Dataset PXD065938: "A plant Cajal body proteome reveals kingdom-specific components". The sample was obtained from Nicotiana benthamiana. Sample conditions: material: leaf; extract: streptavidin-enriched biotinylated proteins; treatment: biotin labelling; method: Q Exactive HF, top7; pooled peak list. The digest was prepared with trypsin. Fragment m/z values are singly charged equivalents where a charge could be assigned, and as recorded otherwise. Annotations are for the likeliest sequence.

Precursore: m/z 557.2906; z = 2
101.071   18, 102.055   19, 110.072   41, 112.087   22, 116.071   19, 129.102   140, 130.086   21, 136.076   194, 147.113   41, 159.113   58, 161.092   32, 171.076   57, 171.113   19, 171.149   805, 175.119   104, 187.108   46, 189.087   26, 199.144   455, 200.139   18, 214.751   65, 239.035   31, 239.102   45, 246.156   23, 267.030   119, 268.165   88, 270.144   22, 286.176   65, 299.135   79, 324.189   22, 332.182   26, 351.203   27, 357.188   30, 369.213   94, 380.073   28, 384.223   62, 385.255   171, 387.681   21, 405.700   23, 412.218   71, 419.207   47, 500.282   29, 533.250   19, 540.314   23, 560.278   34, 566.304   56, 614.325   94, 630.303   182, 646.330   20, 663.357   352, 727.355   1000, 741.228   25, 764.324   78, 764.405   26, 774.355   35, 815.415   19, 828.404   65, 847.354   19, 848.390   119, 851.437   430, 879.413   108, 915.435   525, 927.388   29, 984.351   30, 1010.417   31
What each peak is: y1 = 175.119, y3 = 419.207, y4 = 533.250, y5 = 630.303, y6 = 727.355, y7 = 828.404, y8 = 915.435, b2 = 199.144, b3 = 286.176, y5-CH4SO = 566.304, y6-CH4SO = 663.357, y7-CH4SO = 764.405, y7-H2O++ = 405.700, y8-CH4SO = 851.437, b3-H2O = 268.165, b4-H2O = 369.213, a2 = 171.149, internal VS-CO = 159.113, internal ST-CO = 161.092, internal ST-H2O = 171.076, internal VS = 187.108, internal ST = 189.087, immonium R-NH3 = 112.087
Call: VVSTPPNPM[+15.9949]R - firm
Mods: oxidation on M9
Molecular formula: C47H80N14O15S
Calculated mass: 1112.5648 Da
Precursor error: +1.6 ppm
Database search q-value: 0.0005
Measured neutral mass: 1112.567 Da
Order taken from the database: P8-M9